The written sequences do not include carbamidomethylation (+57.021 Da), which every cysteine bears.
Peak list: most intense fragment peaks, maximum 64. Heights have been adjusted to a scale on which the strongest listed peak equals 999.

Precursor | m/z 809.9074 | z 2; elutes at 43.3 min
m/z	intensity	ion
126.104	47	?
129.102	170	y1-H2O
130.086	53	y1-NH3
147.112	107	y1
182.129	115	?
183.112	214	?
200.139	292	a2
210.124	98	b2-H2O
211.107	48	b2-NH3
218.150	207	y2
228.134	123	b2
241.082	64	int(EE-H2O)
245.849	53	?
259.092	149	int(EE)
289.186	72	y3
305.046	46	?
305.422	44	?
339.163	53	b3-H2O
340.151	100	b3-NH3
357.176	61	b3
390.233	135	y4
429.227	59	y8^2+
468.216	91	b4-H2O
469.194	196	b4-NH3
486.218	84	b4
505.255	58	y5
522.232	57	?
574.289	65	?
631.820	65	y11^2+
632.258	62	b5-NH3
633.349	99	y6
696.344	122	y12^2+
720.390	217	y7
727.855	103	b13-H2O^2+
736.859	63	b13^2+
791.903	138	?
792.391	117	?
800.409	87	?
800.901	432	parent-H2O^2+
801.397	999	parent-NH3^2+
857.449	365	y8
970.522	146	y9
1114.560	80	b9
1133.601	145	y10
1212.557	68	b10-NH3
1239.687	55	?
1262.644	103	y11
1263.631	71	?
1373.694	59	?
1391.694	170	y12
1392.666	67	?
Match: QVEEYLHSKDTAAK - 99%
Formula: C70H111N19O25
Theoretical neutral mass: 1617.7999 Da
Mass error: +0.2 ppm
Explained intensity: 82%
Cleavages seen: 12 of 13
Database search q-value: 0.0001
Neutral mass: 1617.800 Da
Residues whose order the peaks leave open: Q1-V2

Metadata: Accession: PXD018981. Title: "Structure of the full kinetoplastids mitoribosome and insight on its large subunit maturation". The study's record names Leishmania tarentolae and Trypanosoma cruzi cruzi. Proteins were cut into peptides with trypsin. Spectra were acquired on Q Exactive.